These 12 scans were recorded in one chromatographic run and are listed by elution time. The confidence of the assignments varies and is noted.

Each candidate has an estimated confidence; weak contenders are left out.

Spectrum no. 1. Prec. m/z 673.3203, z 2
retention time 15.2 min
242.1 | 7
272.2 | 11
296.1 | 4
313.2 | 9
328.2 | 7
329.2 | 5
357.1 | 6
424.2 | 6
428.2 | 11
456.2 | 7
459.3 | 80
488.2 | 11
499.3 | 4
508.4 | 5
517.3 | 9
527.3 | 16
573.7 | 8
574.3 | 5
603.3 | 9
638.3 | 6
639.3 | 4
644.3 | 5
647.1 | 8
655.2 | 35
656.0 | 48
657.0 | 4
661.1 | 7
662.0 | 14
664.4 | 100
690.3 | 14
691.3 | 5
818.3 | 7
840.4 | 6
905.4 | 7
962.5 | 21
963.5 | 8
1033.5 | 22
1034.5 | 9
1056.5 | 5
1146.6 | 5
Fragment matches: 272.2 y2 +PR, 488.2 y4 +SE, 603.3 y5 +N(+0.98), 690.3 y6 +S, 818.3 y7 +Q, 905.4 y8 +S, 962.5 y9 +G, 1033.5 y10 +A, 517.3 y10^2+, 1146.6 y11 +I, 573.7 y11^2+, 313.2 b3 +QAI, 508.4 y10-18^2+, 296.1 b3-17, 424.2 b5-17, 638.3 b7-18, 840.4 b9-18, 1056.5 b11-18, 664.4 precursor-18^2+, 691.3 y6 M+1, 963.5 y9 M+1, 1034.5 y10 M+1
Top candidate: QAIAGSQSN(+0.98)SEPR (0.98)
Elemental formula: C53H88N18O23 | Error: -0.7 ppm | Backbone bonds with an ion: 9 of 12 | Observed mass: 1344.626 Da

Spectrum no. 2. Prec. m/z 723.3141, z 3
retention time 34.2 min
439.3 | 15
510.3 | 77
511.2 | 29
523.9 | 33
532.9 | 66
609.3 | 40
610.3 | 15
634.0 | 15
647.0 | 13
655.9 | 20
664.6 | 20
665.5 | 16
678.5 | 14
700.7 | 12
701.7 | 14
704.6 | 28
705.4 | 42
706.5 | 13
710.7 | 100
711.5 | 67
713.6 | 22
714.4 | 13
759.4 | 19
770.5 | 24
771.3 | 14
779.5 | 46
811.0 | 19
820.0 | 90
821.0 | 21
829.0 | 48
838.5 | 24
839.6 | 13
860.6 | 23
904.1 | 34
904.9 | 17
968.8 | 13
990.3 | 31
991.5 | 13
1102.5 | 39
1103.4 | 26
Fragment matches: 439.3 y3 +TYR, 510.3 y4 +A, 609.3 y5 +V, 710.7 y6 +T, 838.5 y7 +Q, 532.9 y9^2+ +PE, 634.0 y11^2+ +SD, 860.6 y16^2+, 904.1 y17^2+ +S, 968.8 y18^2+ +E, 1102.5 b11, 779.5 b15^2+, 829.0 b16^2+ +V, 655.9 b13-18^2+, 770.5 b15-18^2+, 820.0 b16-18^2+, 511.2 y4 M+1, 610.3 y5 M+1, 839.6 y7 M+1, 1103.4 b11 M+1
Top candidate: DDESGTTHGSDPEQTVATYR via the M+2 peak (0.99)
Elemental formula: C87H132N26O39 | Backbone bonds with an ion: 10 of 19 | Observed mass: 2166.920 Da (M+2 peak)

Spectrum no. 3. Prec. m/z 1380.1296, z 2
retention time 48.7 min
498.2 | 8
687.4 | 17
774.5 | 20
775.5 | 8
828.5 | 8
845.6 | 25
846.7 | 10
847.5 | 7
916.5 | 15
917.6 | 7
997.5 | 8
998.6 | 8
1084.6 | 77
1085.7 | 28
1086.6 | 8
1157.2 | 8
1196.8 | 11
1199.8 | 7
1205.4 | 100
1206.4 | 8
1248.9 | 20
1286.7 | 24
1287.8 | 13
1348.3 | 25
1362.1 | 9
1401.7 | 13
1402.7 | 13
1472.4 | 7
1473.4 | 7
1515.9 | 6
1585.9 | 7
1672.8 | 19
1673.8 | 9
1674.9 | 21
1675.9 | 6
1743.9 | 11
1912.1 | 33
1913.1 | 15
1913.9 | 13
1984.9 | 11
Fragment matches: 687.4 y7, 774.5 y8 +S, 845.6 y9 +A, 916.5 y10 +A, 1084.6 y12 +PA, 1199.8 y13 +D, 1286.7 y14 +S, 1401.7 y15 +D, 1585.9 y17 +AL, 1672.8 y18 +S, 1743.9 y19 +A, 1912.1 y21 +PA, 1205.4 y26^2+, 1248.9 y27^2+ +S, 1674.9 b17, 1913.9 b20 +PAA, 1984.9 b21 +A, 828.5 y9-17, 997.5 b10-18, 775.5 y8 M+1, 846.7 y9 M+1, 917.6 y10 M+1, 1085.7 y12 M+1, 1287.8 y14 M+1, 1402.7 y15 M+1, 1673.8 y18 M+1, 1675.9 b17 M+1, 1913.1 y21 M+1
Top candidate: M(+15.99)DSPPSTDPAASALDSDPAAASPSASGLR via the M+1 peak (0.99)
Elemental formula: C112H180N32O47S | Backbone bonds with an ion: 14 of 28 | Observed mass: 2758.245 Da (M+1 peak)

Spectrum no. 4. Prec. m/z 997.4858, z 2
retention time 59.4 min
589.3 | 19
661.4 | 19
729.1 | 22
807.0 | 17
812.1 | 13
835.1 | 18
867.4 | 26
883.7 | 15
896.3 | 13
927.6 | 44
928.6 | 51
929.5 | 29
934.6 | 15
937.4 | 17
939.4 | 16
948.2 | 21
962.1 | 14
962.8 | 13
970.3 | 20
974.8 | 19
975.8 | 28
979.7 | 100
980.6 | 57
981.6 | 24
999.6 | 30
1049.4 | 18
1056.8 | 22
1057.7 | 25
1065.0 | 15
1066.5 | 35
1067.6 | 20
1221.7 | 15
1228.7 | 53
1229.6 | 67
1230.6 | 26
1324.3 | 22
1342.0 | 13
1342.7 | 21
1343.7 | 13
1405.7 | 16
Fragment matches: none
Top candidate: unknown
Observed mass: 1992.957 Da

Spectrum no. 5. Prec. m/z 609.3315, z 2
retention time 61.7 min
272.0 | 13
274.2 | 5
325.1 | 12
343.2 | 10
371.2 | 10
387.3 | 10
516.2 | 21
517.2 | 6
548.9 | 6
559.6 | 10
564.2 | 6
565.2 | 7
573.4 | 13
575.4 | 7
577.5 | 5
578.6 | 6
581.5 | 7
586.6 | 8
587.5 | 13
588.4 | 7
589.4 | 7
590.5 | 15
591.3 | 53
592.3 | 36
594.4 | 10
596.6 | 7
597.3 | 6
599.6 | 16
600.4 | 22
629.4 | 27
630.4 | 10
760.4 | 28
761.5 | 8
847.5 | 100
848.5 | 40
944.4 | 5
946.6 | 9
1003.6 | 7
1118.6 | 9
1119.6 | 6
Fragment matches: 274.2 y2 +VR, 387.3 y3 +L, 516.2 y4 +E, 629.4 y5 +I, 760.4 y6 +M, 847.5 y7 +S, 946.6 y8 +V, 1003.6 y9 +G, 1118.6 y10 +N(+0.98), 272.0 b3 +VN(+0.98)G, 371.2 b4 +V, 944.4 b9, 343.2 a4, 600.4 precursor-18^2+, 517.2 y4 M+1, 630.4 y5 M+1, 761.5 y6 M+1, 848.5 y7 M+1, 1119.6 y10 M+1
Top candidate: VN(+0.98)GVSMIELVR (0.98)
Elemental formula: C52H92N14O17S | Error: -0.1 ppm | Backbone bonds with an ion: 9 of 10 | Observed mass: 1216.648 Da

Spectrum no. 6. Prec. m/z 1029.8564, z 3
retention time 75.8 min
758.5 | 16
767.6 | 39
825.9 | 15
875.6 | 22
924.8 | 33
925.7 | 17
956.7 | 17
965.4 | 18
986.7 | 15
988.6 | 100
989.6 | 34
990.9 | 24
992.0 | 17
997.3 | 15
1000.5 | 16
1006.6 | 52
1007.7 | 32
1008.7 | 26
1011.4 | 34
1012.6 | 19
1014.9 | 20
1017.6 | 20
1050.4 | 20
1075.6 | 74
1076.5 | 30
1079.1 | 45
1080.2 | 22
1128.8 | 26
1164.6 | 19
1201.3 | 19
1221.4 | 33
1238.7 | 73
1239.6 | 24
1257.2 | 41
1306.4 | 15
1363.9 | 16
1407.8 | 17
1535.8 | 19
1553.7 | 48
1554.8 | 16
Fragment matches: 988.6 y9, 1075.6 y10 +S, 1238.7 y11 +Y, 767.6 y14^2+ +PVV, 986.7 y26^3+, 1553.7 b13, 825.9 b14^2+ +P, 875.6 b15^2+ +V, 924.8 b16^2+ +V, 1006.6 b17^2+ +Y, 1050.4 b18^2+ +S, 758.5 y14-18^2+, 1535.8 b13-18, 989.6 y9 M+1, 1076.5 y10 M+1, 1239.6 y11 M+1, 1554.8 b13 M+1
Top candidate: ELLDIDAEM(+15.99)HQLEPVVYSPTFIQGAVR via the M+1 peak (0.60)
Observed mass: 3086.547 Da (M+1 peak)

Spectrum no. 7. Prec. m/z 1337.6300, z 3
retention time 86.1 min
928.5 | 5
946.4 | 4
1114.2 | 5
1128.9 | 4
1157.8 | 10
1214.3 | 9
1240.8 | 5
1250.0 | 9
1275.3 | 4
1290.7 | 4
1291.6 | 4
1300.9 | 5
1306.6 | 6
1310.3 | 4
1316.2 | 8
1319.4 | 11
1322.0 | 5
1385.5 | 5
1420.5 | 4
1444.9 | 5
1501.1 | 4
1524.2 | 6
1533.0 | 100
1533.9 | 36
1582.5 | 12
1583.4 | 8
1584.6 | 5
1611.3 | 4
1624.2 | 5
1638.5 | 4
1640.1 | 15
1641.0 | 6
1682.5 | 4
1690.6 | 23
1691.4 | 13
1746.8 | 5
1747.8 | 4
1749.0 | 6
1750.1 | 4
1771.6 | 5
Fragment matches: 1128.9 y11, 1749.0 y17, 1114.2 y21^2+, 1157.8 y22^2+ +S, 1214.3 y23^2+ +L, 1250.0 y24^2+ +A, 1306.6 y25^2+ +L, 1533.0 y30^2+, 1582.5 y31^2+ +V, 1640.1 y32^2+ +D, 1690.6 y33^2+ +T, 946.4 b9, 928.5 b9-18, 1750.1 y17 M+1
Top candidate: TEDGDLTDVPEGAVLALSSEFDGEFDGDADKLAGIVDAR via the M+1 peak (0.90)
Elemental formula: C171H265N43O68 | Backbone bonds with an ion: 11 of 38 | Observed mass: 4009.868 Da (M+1 peak)

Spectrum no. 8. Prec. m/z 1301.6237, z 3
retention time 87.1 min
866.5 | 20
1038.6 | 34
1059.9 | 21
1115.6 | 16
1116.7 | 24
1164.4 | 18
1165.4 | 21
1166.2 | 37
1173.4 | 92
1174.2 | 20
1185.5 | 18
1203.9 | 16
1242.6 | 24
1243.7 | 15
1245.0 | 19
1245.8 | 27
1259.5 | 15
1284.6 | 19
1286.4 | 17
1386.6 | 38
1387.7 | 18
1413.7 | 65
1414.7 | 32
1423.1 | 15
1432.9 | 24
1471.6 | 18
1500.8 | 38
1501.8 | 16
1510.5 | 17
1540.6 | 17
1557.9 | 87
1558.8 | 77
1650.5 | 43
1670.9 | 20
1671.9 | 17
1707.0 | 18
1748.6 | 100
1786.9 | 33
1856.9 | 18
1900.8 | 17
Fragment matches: 866.5 y8, 1038.6 y10 +TA, 1185.5 y11 +F, 1242.6 y12 +G, 1386.6 y14 +SG, 1500.8 y15 +N, 1557.9 y16 +G, 1670.9 y17 +I, 1245.0 y24^2+, 1471.6 y28^2+, 1650.5 y31^2+ +NED, 1707.0 y32^2+ +I, 1284.6 b11, 1413.7 b12 +E, 1786.9 b15 +PFE, 1059.9 b18^2+ +LFA, 1116.7 b19^2+ +N, 1173.4 b20^2+ +I, 1432.9 b26^2+, 1243.7 y12 M+1, 1387.7 y14 M+1, 1414.7 b12 M+1, 1501.8 y15 M+1, 1558.8 y16 M+1, 1671.9 y17 M+1
Top candidate: LYVNINEDEHGEPFELFANIGNSGGFTASFTEALAK via the M+1 peak (0.35); else LYVNINEDEHGEPFELFANIGN(+0.98)SGGFTASFTEALAK (0.35); else LYVNIN(+0.98)EDEHGEPFELFANIGNSGGFTASFTEALAK (0.05); else LYVN(+0.98)INEDEHGEPFELFANIGNSGGFTASFTEALAK (0.05)
Observed mass: 3901.849 Da (M+1 peak)

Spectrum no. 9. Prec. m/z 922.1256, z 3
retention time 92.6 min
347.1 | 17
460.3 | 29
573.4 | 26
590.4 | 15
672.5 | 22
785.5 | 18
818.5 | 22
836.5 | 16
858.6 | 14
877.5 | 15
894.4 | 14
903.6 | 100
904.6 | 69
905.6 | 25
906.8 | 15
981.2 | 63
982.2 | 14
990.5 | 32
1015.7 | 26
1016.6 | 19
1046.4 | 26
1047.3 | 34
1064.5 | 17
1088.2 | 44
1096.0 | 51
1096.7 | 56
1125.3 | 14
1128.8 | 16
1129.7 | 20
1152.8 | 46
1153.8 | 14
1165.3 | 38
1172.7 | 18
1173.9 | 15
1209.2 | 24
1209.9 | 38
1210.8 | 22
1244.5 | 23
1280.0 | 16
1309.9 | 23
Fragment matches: 347.1 y3 +AEK, 460.3 y4 +L, 573.4 y5 +L, 672.5 y6 +V, 785.5 y7 +L, 1015.7 y9 +TE, 1128.8 y10 +L, 836.5 b7, 1064.5 b9 +VE, 590.4 b10^2+ +D, 1096.0 b19^2+, 1152.8 b20^2+ +L, 1209.2 b21^2+ +L, 1244.5 b22^2+ +A, 981.2 b17-18^2+, 818.5 b14^2+ or b7-18, 1046.4 b9-18 or b18^2+, 1016.6 y9 M+1
Top candidate: EVDYDDVVEDVIDELTELVLLAEK via the M+1 peak (0.90)
Elemental formula: C122H195N25O47 | Backbone bonds with an ion: 11 of 23 | Observed mass: 2763.355 Da (M+1 peak)

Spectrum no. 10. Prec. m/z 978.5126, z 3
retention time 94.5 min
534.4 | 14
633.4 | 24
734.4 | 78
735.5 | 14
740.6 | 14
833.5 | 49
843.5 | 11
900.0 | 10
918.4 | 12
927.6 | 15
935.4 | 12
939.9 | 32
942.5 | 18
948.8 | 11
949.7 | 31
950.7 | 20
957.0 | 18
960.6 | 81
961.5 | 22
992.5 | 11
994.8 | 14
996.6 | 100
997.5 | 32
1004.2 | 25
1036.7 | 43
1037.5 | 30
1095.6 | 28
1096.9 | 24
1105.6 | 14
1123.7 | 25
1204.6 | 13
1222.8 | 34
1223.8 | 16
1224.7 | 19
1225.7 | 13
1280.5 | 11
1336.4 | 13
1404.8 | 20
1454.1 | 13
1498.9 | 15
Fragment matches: 949.7 y8, 1036.7 y9 +S, 948.8 b19^2+, 994.8 y20-18^2+, 939.9 b19-18^2+, 740.6 b7 or y14^2+, 950.7 y8 M+1, 1037.5 y9 M+1
Top candidate: EIIIEAAWGLGEAVVSGTVSPDNYVVSR via the M+2 peak (0.60)
Observed mass: 2932.516 Da (M+2 peak)

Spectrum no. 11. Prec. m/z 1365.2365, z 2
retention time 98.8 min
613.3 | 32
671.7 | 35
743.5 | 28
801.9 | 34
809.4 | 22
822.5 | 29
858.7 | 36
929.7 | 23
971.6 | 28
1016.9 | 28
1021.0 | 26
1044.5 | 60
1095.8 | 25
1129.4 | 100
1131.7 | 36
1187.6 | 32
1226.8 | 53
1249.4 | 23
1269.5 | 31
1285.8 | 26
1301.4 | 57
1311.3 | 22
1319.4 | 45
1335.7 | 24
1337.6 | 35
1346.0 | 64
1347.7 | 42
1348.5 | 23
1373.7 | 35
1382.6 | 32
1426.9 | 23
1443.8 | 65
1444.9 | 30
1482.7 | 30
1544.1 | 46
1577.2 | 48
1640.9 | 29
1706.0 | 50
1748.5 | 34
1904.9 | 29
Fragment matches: 929.7 y9, 1016.9 y10 +S, 1131.7 y11 +D, 1443.8 y15, 1706.0 y17 +YV, 1285.8 b13, 822.5 b9-17, 1444.9 y15 M+1
Top candidate: DLILANAGAAIYVAGLADSLEGGVEVAR via the M+1 peak (0.40)
Observed mass: 2728.458 Da (M+1 peak)

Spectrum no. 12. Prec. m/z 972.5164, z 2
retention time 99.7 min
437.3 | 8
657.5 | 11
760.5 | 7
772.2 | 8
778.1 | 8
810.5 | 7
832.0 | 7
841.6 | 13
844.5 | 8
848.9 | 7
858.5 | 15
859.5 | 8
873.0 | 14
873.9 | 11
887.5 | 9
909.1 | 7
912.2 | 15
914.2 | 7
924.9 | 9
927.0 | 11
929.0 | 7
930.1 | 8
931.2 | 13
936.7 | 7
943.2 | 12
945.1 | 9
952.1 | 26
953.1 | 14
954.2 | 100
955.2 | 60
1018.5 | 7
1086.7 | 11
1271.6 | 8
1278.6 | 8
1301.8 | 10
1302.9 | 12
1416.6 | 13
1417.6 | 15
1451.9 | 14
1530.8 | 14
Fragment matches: 858.5 y8, 1302.9 y12, 1417.6 y13 +D, 1530.8 y14 +I, 844.5 b9, 1086.7 b11 +EL, 841.6 y8-17, 914.2 y18-18^2+, 859.5 y8 M+1
Top candidate: VVGGTIDN(+0.98)SELVEGVIVDK (0.30); else VVGGTIDNSELVEGVIVDK via the M+1 peak (0.30)
Observed mass: 1943.018 Da

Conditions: Sample from Haloferax volcanii. Sample details: strain: H66; genotype: wild type; material: cells; extract: cytosolic fraction; medium: Hv-Ca medium with uracil; time: exponential phase (OD650 0.6-0.74). The proteins were cleaved with trypsin. Note that the data were acquired on LTQ Orbitrap Velos with CID fragmentation. Fragments were measured at unit resolution, so match them within 0.5 m/z.